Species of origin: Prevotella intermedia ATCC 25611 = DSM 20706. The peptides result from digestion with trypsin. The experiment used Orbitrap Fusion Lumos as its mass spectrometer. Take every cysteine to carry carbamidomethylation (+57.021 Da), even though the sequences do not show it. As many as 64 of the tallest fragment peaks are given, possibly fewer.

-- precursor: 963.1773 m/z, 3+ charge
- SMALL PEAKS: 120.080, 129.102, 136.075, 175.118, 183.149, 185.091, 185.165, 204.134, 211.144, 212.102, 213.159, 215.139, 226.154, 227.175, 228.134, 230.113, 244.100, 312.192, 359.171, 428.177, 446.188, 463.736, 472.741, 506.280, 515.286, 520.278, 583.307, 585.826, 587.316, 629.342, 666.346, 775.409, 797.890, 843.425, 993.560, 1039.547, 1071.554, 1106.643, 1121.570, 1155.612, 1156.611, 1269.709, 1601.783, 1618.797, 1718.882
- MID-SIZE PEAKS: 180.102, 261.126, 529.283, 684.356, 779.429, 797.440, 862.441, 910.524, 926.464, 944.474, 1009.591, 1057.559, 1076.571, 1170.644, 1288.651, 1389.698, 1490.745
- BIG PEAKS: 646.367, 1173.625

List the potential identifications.
IM[Oxidation]PKDELTILVQTTDPLTSEPFNLR (confidence 99%)

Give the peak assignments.
175.118 [y(1)+], 646.367 [y(5)+], 775.409 [y(6)+], 862.441 [y(7)+], 1076.571 [y(9)+], 1173.625 [y(10)+], 587.316 [y(10)++], 1288.651 [y(11)+], 1389.698 [y(12)+], 1490.745 [y(13)+], 1618.797 [y(14)+], 261.126 [b(2)+], 843.425 [b(7)+], 944.474 [b(8)+], 472.741 [b(8)++], 1057.559 [b(9)+], 529.283 [b(9)++], 1170.644 [b(10)+], 585.826 [b(10)++], 1269.709 [b(11)+], 1121.570 [b(20)++], 629.342 [y(5)-NH3+], 1155.612 [y(10)-H2O+], 1601.783 [y(14)-NH3+], 666.346 [b(6)-CH4SO+], 779.429 [b(7)-CH4SO+], 926.464 [b(8)-H2O+], 463.736 [b(8)-H2O++], 993.560 [b(9)-CH4SO+], 1039.547 [b(9)-H2O+], 520.278 [b(9)-H2O++], 1106.643 [b(10)-CH4SO+], 183.149 [int(PL-CO)], 185.165 [int(LV-CO)], 211.144 [int(PL)], 212.102 [int(QT-H2O)], 213.159 [int(LV)], 215.139 [int(LT)], 226.154 [int(PK)], 227.175 [int(IL)], 228.134 [int(VQ)], 230.113 [int(QT)], 312.192 [int(PLT)], 359.171 [int(PFN)], 446.188 [int(QTTD)], 583.307 [int(PKDEL)], 684.356 [int(PKDELT)], 120.080 [imm. F]

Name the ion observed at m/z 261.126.
The m/z 261.126 peak is b(2)+, meaning the first 2 residues (IM), charge 1+.

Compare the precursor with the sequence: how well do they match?
Theoretical m/z 963.1756; mass error +1.8 ppm.